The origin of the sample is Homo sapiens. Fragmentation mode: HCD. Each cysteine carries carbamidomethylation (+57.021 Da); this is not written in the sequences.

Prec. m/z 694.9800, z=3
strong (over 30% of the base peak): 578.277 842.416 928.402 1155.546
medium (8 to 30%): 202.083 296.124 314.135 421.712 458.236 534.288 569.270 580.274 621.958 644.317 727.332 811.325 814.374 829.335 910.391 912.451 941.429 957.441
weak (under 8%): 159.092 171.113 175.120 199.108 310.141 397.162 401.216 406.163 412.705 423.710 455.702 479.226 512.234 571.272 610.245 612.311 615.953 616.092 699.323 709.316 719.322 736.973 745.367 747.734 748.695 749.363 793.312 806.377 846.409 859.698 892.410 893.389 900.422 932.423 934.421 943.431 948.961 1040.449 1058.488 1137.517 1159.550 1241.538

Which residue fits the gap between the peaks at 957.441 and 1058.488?
The gap comes to 101.047. The residue that fits is threonine (T), residue mass 101.048.

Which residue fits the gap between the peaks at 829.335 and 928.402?
The separation is 99.067, consistent with valine (V) at residue mass 99.068.

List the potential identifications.
SNPPDSGSSVPTDPTWGPER
How sure: probable, 90%

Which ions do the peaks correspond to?
mz,ion
159.09,immonium W
171.11,PT-CO internal
175.12,y1+
199.11,PT internal
202.08,b2+
296.12,PTD-H2O internal
310.14,PPD internal
314.14,PTD internal
401.22,y3+
412.71,y7-H2O++
421.71,y7++
458.24,y4+
479.23,y8++
512.23,PTDPT internal
569.27,y10-H2O++
578.28,y10++
644.32,y5+
745.37,y6+
811.33,b9-H2O+
829.34,b9+
842.42,y7+
910.39,b10-H2O+
928.40,b10+
932.42,y18-H2O++
941.43,y18++
957.44,y8+
1058.49,y9+
1155.55,y10+
1241.54,b13+

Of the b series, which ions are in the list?
b2, b9, b10 and b13.